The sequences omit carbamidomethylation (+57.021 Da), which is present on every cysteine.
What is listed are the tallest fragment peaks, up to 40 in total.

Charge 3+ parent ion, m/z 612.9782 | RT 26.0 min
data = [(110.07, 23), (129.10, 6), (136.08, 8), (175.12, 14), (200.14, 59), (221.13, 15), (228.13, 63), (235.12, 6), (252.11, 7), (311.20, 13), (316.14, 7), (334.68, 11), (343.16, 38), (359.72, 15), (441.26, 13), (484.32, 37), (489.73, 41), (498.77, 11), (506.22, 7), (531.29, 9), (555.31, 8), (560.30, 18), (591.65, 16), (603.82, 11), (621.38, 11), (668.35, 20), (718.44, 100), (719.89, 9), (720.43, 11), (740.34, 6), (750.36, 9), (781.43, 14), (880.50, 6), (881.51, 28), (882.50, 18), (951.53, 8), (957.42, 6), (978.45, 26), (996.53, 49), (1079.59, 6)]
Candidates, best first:
1. HNM[Oxidation]PYVQAVIHEVQR (99%)
Mass error: +1.5 ppm
Bonds covered: 9 of 14
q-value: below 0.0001
Observed mass: 1835.913 Da
Residues the ladder does not order: H1-N2, P4-V6, E12-Q14
Interpreted peaks:
175.12  y1
531.29  y4
668.35  y5
334.68  y5(2+)
781.43  y6
880.50  y7
951.53  y8
1079.59  y9
719.89  y12(2+)
252.11  b2
957.42  b8
591.65  p-64(3+)
110.07  H immonium
136.08  Y immonium
Likely co-fragmented peptide: NLDYPHPVLR (2+, m/z 612.33): b2 228.13, b3 343.16, y4 484.32, b4 506.22, y5 621.38, y6 718.44, b6 740.34, y8 996.53

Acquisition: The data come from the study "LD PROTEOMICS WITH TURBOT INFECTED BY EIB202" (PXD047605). Species: Scophthalmus maximus. Experimental condition: material: liver lipid droplets; time: 48 hours post-injection; treatment: PBS injection (control). Digestion protease: trypsin. Instrument = Q Exactive HF; fragmentation = HCD.